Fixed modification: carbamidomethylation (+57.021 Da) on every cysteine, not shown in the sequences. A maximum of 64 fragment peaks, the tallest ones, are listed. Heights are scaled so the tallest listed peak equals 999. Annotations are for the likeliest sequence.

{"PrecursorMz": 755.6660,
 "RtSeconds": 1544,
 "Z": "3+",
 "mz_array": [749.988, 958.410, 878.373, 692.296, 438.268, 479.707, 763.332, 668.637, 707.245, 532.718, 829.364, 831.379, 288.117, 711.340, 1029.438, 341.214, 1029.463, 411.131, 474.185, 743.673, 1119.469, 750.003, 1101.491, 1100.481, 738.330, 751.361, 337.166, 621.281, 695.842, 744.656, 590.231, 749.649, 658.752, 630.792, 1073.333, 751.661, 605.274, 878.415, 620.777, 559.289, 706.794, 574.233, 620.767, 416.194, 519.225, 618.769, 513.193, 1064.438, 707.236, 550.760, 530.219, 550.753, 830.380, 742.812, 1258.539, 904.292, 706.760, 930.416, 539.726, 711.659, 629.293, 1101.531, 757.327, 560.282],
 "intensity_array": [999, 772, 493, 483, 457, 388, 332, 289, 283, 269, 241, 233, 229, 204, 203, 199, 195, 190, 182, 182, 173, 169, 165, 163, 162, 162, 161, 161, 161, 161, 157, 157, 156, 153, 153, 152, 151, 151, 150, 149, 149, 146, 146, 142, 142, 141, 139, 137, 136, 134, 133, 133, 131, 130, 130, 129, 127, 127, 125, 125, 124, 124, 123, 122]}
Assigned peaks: 341.214 -> y3, 438.268 -> y4, 605.274 -> y5, 692.296 -> y6, 763.332 -> y7, 878.373 -> y8, 1064.438 -> y10, 532.718 -> y10++, 618.769 -> y12++, 530.219 -> b4, 829.364 -> b7, 958.410 -> b8, 479.707 -> b8++, 1029.438 -> b9, 1100.481 -> b10, 550.753 -> b10++, 1258.539 -> b12, 574.233 -> y11-H2O++, 513.193 -> b4-NH3, 620.777 -> b12-H2O++, 742.812 -> b14-H2O++, 930.416 -> a8, 749.649 -> p-H2O+++, 749.988 -> p-NH3+++, 288.117 -> int. TGE, 621.281 -> b12-H2O++ 13C, 1101.491 -> b10 13C
Best candidate: [Acetyl]-SDEREVAEAATGEDASS[Phospho]PPPK
Posterior probability: 0.80
Not ruled out: [Acetyl]-SDEREVAEAATGEDAS[Phospho]SPPPK 0.10
Protein match: Synaptic vesicle membrane protein VAT-1 homolog (VAT1, Q99536)
Protein positions: 2-22
Taxon: Homo sapiens
Precursor neutral mass: 2263.976 Da

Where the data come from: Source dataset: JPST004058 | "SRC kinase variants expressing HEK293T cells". Origin (species): Homo sapiens. Experimental condition: strain: HEK293T; material: cell lysate; extract: TiO2 phosphopeptide enrichment; genotype: GFP only (control). Peptides were produced with trypsin as the protease.